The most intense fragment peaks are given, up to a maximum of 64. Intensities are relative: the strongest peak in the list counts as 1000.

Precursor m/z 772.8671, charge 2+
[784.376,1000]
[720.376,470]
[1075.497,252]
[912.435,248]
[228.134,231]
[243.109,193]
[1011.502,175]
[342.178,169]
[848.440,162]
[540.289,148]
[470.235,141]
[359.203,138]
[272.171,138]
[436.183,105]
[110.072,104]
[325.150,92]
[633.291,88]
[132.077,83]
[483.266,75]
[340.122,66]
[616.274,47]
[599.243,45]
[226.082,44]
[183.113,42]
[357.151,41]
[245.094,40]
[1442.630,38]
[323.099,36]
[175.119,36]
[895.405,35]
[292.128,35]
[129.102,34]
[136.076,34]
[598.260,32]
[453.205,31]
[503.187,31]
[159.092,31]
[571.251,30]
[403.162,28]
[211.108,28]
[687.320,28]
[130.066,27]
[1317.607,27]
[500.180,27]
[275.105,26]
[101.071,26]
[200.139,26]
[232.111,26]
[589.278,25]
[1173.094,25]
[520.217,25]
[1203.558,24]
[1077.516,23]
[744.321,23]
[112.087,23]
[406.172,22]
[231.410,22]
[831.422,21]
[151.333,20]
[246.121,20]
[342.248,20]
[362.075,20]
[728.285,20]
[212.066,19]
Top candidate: LNNQYQPM(ox)GPNPR
ID confidence: 99%
Modifications: oxidation on M8
Formula: C65H101N21O21S
Calculated mass: 1543.7202 Da
Error: -0.3 ppm
Explained intensity: 77%
Bonds covered: 10 of 12
Measured neutral mass: 1543.720 Da
Order taken from the database: L1-N2, P10-N11
What each peak is: 101.071: imm. Q, 112.087: imm. R-NH3, 136.076: imm. Y, 175.119: y1+, 200.139: a2+, 211.108: b2-NH3+, 228.134: b2+, 243.109: int. NQ, 245.094: int. PM(ox), 272.171: y2+, 292.128: int. QY, 325.150: b3-NH3+, 342.178: b3+, 357.151: int. NNQ, 406.172: int. NQY, 453.205: b4-NH3+, 470.235: b4+, 483.266: y4+, 520.217: int. NNQY, 540.289: y5+, 616.274: b5-NH3+, 633.291: b5+, 687.320: y6+, 720.376: y7-CH4SO+, 744.321: b6-NH3+, 784.376: y7+, 848.440: y8-CH4SO+, 895.405: y8-NH3+, 912.435: y8+, 1011.502: y9-CH4SO+, 1075.497: y9+, 1203.558: y10+, 1317.607: y11+

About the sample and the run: The sample originates from Felis catus. Conditions of this sample: strain: domestic short hair; material: kidney; health: AA amyloidosis with renal failure; setting: animal shelter. Enzymatic digestion was performed using trypsin. Spectra were recorded on Q Exactive using HCD fragmentation.